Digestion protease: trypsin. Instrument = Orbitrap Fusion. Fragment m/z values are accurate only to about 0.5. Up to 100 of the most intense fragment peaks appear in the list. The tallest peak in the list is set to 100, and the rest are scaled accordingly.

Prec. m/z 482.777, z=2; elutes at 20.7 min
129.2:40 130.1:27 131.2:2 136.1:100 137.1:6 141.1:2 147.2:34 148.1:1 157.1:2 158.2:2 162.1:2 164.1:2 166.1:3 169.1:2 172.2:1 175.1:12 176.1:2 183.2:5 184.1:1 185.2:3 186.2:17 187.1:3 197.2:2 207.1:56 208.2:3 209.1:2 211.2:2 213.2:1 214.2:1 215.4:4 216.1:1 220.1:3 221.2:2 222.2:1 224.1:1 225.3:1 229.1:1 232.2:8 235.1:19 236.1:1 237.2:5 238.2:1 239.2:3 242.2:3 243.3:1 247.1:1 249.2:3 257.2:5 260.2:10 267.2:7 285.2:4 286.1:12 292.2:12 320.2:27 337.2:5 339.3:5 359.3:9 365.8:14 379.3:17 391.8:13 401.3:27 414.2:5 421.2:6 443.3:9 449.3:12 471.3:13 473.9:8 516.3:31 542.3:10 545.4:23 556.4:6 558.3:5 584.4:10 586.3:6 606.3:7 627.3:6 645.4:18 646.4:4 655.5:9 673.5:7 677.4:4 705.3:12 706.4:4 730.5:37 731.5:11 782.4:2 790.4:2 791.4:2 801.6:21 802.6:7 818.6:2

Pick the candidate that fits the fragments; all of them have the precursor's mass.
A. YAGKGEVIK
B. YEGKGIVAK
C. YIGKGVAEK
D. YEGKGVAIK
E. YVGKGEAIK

Answer: A

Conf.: secure
Interpreted peaks: 129.2 y1-H2O, 147.2 y1, 207.1 a2, 235.1 b2, 242.2 y2-H2O, 260.2 y2, 292.2 b3, 337.2 y6^2, 359.3 y3, 365.8 y7^2, 401.3 y8^2, 449.3 a5, 473.9 parent-H2O^2, 545.4 y5, 606.3 b6, 655.5 y6-H2O, 673.5 y6, 677.4 a7, 705.3 b7, 706.4 b7 isotope, 730.5 y7, 731.5 y7 isotope, 790.4 a8, 801.6 y8, 802.6 y8 isotope, 818.6 b8